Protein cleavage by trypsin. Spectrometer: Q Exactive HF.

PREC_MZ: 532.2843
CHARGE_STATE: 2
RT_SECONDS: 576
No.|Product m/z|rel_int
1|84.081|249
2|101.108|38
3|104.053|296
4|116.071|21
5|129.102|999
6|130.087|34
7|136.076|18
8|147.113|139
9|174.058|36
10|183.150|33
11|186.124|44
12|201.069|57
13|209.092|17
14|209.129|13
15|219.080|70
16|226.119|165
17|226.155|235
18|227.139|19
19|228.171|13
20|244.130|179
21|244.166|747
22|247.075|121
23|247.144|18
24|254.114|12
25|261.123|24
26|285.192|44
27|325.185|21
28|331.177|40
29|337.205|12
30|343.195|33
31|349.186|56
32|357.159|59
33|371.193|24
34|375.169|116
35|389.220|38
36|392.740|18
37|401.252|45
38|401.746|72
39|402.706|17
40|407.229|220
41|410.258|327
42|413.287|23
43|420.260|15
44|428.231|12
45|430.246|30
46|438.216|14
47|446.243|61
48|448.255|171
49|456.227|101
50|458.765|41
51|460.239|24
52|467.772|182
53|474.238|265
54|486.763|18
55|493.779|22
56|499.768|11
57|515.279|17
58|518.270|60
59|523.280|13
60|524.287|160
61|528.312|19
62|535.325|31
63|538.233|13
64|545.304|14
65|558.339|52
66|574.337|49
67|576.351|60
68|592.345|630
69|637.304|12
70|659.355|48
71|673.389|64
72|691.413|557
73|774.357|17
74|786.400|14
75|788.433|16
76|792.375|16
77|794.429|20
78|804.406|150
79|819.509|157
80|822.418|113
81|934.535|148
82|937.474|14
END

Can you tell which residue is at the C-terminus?
Lysine, symbol K.

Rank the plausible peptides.
KKM[Oxidation]DPGFPK - firm, 99%

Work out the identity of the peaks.
immonium K-NH3 at 84.081; a1 at 101.108; immonium M at 104.053; y1-H2O at 129.102; y1-NH3 at 130.087; y1 at 147.113; y2-H2O at 226.155; y2-NH3 at 227.139; y2 at 244.166; y4-H2O at 430.246; y4 at 448.255; p-H2O²⁺ at 523.280; y5 at 545.304

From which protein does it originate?
72 kDa type IV collagenase (MMP2, P08253), residues 596 to 604.

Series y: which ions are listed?
y1, y2, y4 and y5.

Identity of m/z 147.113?
The annotation at m/z 147.113 is y1, which stands for the last residue (K), charge 1+.